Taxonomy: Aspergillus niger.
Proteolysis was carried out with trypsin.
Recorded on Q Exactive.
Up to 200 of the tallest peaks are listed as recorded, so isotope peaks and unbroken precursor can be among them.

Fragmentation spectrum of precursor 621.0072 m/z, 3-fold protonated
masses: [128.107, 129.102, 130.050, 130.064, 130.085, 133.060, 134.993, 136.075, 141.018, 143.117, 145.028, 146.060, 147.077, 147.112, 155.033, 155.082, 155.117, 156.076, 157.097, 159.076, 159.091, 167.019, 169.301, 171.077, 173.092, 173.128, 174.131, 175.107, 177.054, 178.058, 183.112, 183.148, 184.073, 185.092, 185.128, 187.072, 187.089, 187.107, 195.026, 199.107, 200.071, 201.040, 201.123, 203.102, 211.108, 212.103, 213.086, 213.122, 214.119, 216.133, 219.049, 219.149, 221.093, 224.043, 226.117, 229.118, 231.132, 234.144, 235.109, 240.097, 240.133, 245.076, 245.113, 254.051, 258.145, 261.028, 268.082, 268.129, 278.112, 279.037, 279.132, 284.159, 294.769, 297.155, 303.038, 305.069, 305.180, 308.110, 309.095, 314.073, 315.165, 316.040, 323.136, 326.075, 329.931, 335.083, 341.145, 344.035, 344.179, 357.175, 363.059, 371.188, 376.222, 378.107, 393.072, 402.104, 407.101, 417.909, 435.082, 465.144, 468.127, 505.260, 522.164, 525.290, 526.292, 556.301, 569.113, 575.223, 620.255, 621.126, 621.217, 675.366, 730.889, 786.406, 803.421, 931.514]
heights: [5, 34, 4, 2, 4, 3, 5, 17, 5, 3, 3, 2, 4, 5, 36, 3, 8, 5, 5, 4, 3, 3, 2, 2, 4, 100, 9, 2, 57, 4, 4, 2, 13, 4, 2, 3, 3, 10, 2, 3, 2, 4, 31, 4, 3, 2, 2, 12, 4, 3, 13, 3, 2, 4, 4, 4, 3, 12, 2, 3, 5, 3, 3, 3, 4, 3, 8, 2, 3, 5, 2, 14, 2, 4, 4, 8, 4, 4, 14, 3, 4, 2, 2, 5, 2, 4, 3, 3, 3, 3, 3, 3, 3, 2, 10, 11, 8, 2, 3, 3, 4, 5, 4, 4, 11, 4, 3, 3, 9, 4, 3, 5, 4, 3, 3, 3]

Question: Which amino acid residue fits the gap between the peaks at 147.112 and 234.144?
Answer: Measured gap 87.032 versus residue mass 87.032: a match to serine (S).

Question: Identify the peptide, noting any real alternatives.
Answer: TVTVGGVTTNKQAVEAASK 0.99

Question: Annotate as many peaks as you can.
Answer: 147.112 (y1), 234.144 (y2), 305.180 (y3), 376.222 (y4), 505.260 (y5), 675.366 (y7), 803.421 (y8), 931.514 (y9), 730.889 (y15²⁺), 201.123 (b2), 129.102 (y1-H2O), 130.085 (y1-NH3), 216.133 (y2-H2O), 786.406 (y8-NH3), 183.112 (b2-H2O), 284.159 (b3-H2O), 173.128 (a2), 214.119 (internal-VGG), 240.133 (internal-TVG-H2O), 258.145 (internal-TVG), 315.165 (internal-TVGG), 371.188 (internal-AVEA), 174.131 (a2 13C)

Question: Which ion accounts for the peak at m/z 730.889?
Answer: The ion y15²⁺ gives the peak at m/z 730.889; it corresponds to the last 15 residues (GGVTTNKQAVEAASK), charge 2+.

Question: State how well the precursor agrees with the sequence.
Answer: The m/z should be 621.0057 in theory, so the error is +2.4 ppm.

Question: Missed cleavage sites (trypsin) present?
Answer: Cleavage did not occur after K11; the total is 1.

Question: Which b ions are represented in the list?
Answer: b2.